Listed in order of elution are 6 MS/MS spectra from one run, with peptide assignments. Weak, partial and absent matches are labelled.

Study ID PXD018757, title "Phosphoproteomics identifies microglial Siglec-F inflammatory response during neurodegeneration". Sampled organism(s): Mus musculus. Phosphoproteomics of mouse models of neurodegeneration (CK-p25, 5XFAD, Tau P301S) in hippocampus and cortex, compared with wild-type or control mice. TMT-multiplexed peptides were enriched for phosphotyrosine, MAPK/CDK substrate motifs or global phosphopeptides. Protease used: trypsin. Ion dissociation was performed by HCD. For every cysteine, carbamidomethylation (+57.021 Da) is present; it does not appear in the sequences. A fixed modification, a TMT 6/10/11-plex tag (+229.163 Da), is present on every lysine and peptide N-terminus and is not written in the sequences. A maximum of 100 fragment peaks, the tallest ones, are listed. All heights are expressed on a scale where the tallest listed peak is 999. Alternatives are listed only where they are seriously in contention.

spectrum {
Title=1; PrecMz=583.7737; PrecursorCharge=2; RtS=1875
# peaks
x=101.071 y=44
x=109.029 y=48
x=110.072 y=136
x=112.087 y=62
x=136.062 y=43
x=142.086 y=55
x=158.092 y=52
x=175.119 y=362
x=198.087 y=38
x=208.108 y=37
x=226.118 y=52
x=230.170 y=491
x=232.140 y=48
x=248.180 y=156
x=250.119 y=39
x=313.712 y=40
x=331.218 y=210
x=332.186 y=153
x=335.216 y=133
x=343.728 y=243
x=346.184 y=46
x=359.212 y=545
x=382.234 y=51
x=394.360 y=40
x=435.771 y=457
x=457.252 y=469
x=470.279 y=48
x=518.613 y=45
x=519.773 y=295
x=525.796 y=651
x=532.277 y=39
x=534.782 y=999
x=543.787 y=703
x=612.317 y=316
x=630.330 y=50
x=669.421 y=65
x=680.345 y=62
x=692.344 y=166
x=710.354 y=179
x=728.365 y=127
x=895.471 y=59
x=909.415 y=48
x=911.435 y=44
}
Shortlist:
* EPSS[Phospho]PQGR 75%
* EPS[Phospho]SPQGR 25%
Precursor neutral mass: 1165.533 Da
Identified fragments, taking the likeliest candidate: prec-98^2+ 534.782 | b1 359.212 | whole tag 230.170 | y4 457.252 | y1 175.119 | b4-98 612.317 | a1 331.218 | y7-98 710.354 | imm. R-17 112.087 | y1-17 158.092 | PQ internal 226.118 | y2 232.140 | imm. Q 101.071

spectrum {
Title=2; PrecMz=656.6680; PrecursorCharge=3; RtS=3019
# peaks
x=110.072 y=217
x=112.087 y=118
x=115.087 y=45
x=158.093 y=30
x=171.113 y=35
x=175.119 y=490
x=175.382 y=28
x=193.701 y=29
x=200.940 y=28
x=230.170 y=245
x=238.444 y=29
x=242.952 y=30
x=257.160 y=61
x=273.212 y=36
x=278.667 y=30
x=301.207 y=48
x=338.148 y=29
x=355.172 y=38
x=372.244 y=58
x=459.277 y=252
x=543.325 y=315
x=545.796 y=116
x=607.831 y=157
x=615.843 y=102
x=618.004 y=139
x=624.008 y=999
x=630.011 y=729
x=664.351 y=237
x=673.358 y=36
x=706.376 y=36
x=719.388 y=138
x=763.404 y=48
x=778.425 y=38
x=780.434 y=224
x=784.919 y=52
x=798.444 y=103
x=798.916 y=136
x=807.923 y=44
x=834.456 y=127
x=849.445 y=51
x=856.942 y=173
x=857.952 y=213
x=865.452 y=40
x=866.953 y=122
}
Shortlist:
* AASPYSQRPAS[Phospho]PTAVR 98%
Precursor neutral mass: 1966.982 Da | Order not shown by the fragments: P4-Y5, S6-R8, P9-S11, P12-V15
Identified fragments: prec-98^3+ 624.008 | y1 175.119 | y5 543.325 | b3 459.277 | whole tag 230.170 | b11-98^2+ 664.351 | y8-98 780.434 | b5 719.388 | b14-98^2+ 798.916 | imm. R-17 112.087 | b8^2+ 545.796 | y2-17 257.160 | b2 372.244 | b1 301.207 | b13-98^2+ 763.404 | a1 273.212 | y13-98^2+ 706.376 | AV internal 171.113 | y1-17 158.093

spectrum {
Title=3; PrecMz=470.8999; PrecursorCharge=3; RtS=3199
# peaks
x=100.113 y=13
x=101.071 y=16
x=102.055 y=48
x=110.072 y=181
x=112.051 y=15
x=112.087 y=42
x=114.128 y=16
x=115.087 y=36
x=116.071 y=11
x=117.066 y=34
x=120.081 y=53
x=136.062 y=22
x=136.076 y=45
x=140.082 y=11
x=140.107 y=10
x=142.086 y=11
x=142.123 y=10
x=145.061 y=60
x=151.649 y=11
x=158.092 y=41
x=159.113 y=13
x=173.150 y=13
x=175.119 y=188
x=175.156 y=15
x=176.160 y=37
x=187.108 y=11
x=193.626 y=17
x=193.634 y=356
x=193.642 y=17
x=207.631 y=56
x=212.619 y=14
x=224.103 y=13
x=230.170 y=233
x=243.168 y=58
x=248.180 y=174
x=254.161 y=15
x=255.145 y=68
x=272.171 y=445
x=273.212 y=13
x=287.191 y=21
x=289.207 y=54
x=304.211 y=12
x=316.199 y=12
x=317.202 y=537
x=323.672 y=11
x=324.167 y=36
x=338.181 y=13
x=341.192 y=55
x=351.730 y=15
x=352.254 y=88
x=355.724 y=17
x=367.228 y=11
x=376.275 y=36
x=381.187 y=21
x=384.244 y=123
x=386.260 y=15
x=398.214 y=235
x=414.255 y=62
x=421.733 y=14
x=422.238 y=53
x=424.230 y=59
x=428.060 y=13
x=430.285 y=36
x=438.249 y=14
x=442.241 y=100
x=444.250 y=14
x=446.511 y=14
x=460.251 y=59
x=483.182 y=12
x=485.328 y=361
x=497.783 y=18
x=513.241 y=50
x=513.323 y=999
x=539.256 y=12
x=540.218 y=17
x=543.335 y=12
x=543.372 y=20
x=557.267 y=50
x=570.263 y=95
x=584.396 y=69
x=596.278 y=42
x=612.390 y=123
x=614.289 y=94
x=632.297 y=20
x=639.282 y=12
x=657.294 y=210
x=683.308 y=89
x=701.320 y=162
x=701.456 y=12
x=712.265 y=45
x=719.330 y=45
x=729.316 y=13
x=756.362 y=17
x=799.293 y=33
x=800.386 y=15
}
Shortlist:
* SPVVSGDTS[Phospho]PR 95%
Precursor neutral mass: 1409.678 Da | Order not shown by the fragments: G6-D7, T8-S9
Identified fragments: b3 513.323 | b1 317.202 | y2 272.171 | a3 485.328 | whole tag 230.170 | y1 175.119 | y7-98 701.320 | b4 612.390 | y4-98 442.241 | y6-98 614.289 | a4 584.396 | y2-17 255.145 | b2 414.255 | SG internal 145.061 | y3-98 341.192 | a1 289.207 | y5-98 557.267 | y6 712.265 | imm. R-17 112.087 | y1-17 158.092 | SG-28 internal 117.066 | y7 799.293 | y4 540.218 | a2 386.260 | y2-18 254.161 | y8-98 800.386 | VS-28 internal 159.113 | VS internal 187.108

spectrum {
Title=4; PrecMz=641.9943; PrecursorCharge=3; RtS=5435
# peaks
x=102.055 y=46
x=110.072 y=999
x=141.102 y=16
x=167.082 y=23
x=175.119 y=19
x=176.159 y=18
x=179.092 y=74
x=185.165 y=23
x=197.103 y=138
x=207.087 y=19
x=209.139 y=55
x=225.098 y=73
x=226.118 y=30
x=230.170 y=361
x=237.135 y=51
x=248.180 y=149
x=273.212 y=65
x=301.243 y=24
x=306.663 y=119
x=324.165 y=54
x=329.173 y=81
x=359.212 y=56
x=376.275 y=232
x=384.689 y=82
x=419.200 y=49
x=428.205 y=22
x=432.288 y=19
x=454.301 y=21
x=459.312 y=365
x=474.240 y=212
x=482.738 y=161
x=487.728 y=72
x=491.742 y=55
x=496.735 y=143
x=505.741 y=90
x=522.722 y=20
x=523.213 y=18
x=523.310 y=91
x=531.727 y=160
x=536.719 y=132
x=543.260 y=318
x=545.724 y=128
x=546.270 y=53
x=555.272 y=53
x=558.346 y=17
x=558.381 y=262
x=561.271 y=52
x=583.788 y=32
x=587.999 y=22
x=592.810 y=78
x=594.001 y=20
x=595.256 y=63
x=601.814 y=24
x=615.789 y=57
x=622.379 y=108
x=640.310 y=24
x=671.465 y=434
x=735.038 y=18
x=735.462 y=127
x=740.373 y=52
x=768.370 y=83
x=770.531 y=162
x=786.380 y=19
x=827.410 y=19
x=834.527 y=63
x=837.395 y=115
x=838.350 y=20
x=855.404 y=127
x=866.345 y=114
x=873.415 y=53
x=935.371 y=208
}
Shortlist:
* EDS[Phospho]PQSHVLVM[Oxidation]K 95%
* EDSPQS[Phospho]HVLVM[Oxidation]K 5%
Precursor neutral mass: 1922.961 Da | Order not shown by the fragments: S3-Q5, S6-H7
Identified fragments, taking the likeliest candidate: imm. H 110.072 | y4-64 671.465 | y2-64 459.312 | whole tag 230.170 | b3-98 543.260 | y3-64 558.381 | y1 376.275 | b2 474.240 | b6-18 935.371 | y5-64 770.531 | b7-98^2+ 496.735 | SH-28 internal 197.103 | b7-18^2+ 536.719 | b7^2+ 545.724 | b6-98 855.404 | y4 735.462 | b5 866.345 | y3 622.379 | y2 523.310 | b5-98 768.370 | SH internal 225.098 | b8^2+ 595.256 | y5 834.527 | b1 359.212 | HV-28 internal 209.139 | SHV internal 324.165 | b8-98^2+ 546.270 | HV internal 237.135 | imm. E 102.055 | PQ internal 226.118 | b4-98 640.310 | a5 838.350 | SH-18 internal 207.087

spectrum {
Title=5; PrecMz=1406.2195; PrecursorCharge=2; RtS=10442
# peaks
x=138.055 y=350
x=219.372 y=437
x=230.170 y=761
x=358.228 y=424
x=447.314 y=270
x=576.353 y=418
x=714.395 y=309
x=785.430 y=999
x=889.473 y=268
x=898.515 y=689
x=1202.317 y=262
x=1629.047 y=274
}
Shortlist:
* QVQEAIAGISSAAQATS[Phospho]PTDEAK 50%
* QVQEAIAGISS[Phospho]AAQATSPTDEAK 15%
* QVQEAIAGIS[Phospho]SAAQATSPTDEAK 10%
* QVQEAIAGISSAAQAT[Phospho]SPTDEAK 10%
Precursor neutral mass: 2810.424 Da
Identified fragments, taking the likeliest candidate: b5 785.430 | whole tag 230.170 | b6 898.515 | b1 358.228 | y3 576.353 | b4 714.395 | y2 447.314 | y6 889.473

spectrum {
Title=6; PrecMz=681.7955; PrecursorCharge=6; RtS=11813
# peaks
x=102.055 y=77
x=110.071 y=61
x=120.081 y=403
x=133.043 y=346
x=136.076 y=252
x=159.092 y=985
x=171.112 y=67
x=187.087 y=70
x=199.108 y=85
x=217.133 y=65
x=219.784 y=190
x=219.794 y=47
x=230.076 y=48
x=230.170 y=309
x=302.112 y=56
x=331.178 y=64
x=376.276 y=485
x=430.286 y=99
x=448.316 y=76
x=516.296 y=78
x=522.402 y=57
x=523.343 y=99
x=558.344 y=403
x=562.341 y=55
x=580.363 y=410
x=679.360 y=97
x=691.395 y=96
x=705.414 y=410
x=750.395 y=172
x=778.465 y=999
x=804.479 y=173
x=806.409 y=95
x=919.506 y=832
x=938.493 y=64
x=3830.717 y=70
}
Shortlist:
* GQTYAT[Phospho]EWSDDESGNPFGGNEANGGANPFEDDAK 35%
* GQTYATEWS[Phospho]DDESGNPFGGNEANGGANPFEDDAK 15%
* GQTYATEWSDDES[Phospho]GNPFGGNEANGGANPFEDDAK 10%
* another sequence or form 40%
Precursor neutral mass: 4084.729 Da
Identified fragments, taking the likeliest candidate: imm. W 159.092 | y1 376.276 | imm. F 120.081 | whole tag 230.170 | imm. Y 136.076 | b5 750.395 | y2-17 430.286 | b4 679.360 | y5 806.409 | b3 516.296 | imm. E 102.055 | y3 562.341
Probably mixed in: SIQFVDWCPTGFK, charge 3, m/z 681.70; its peaks: y2 523.343 | b3 558.344 | y3 580.363 | b4 705.414 | y5 778.465 | b5 804.479 | b6 919.506 | y6 938.493